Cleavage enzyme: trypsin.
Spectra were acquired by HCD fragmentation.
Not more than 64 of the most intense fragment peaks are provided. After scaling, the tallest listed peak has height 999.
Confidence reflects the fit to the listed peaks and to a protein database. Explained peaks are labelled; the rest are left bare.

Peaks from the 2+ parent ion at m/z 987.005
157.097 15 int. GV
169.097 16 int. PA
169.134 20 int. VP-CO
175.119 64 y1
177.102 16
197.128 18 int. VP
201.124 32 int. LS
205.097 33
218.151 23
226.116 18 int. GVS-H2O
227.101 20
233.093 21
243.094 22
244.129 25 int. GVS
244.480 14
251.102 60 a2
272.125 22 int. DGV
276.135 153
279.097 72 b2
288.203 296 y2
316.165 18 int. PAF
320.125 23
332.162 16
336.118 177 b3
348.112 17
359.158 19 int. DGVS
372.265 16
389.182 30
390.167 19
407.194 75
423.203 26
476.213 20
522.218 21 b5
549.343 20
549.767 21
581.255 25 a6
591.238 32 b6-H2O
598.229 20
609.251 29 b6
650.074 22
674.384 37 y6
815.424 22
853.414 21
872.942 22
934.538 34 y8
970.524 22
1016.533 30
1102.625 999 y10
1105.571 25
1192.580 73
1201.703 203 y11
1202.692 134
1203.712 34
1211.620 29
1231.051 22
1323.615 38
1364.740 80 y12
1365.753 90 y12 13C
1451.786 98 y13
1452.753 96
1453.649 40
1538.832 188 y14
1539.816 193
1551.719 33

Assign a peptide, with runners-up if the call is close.
YDGVSSYVPAFLSLADIR, 99%

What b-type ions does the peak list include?
b2, b3, b5 and b6.

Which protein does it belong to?
Cell wall surface anchor family protein (Bd0884, Q6MPH0, Bdellovibrio bacteriovorus), residues 454 to 471.